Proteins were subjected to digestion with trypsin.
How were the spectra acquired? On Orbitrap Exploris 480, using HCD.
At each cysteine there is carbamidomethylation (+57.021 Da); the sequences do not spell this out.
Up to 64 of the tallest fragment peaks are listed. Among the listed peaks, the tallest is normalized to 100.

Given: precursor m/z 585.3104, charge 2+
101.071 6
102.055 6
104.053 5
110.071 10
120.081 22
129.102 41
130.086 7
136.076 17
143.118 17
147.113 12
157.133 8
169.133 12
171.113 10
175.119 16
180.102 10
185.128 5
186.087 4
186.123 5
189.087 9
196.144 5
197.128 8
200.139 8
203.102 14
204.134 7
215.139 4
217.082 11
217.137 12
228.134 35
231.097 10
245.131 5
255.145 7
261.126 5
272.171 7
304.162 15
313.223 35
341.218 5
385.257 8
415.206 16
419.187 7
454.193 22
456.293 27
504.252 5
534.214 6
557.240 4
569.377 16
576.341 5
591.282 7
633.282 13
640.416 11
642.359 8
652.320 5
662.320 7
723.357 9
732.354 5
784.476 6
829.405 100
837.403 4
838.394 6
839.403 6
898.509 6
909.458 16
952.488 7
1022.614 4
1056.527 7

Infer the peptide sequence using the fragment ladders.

Given a precursor m/z of 585.3104 and a charge of 2+, the neutral mass equals 1168.606 Da.

y ions read from the C-terminal end; the starting point is water plus a proton (19.018):
y1 175.119: +156.101 = R
y2 304.162: +129.043 = E
y3 419.187: +115.025 = D
y4 534.214: +115.027 = D
y5 633.282: +99.068 = V
y6 732.354: +99.072 = V
y7 829.405: +97.051 = P
y? 1056.527: +227.122 = possibly A + R, or L/I + N, or Q + V (order not shown)
How far from the last y ion to MH+? 113.09 = L/I

b-ion series, N-terminus onward, starting at 1.007 (a proton):
b2 171.113: +170.106 = possibly A + V, or G + L/I (order not shown)
b3 228.134: +57.021 = G
b4 341.218: +113.084 = L/I

b 171.113 plus y 1056.527 differs from the neutral mass plus two protons by 57.02 = G

IGGIPVVDDER matches; calculated mass 1168.609 Da. The steps do not tell L from I, so the letters chosen there are not shown by the ladders.

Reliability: very strong, 99%
Matched peaks: 102.055 is imm E | 143.118 is a_2 | 171.113 is b_2 | 175.119 is y_1 | 200.139 is a_3 | 228.134 is b_3 | 304.162 is y_2 | 313.223 is a_4 | 341.218 is b_4 | 415.206 is y_7²⁺ | 419.187 is y_3 | 534.214 is y_4 | 633.282 is y_5 | 732.354 is y_6 | 829.405 is y_7 | 1056.527 is y_10
Probably co-isolated: TELCHTLNGSALALPR [z=3] - 231.097 is b_2 | 272.171 is y_2 | 385.257 is y_3 | 456.293 is y_4 | 569.377 is y_5 | 640.416 is y_6 | 898.509 is y_9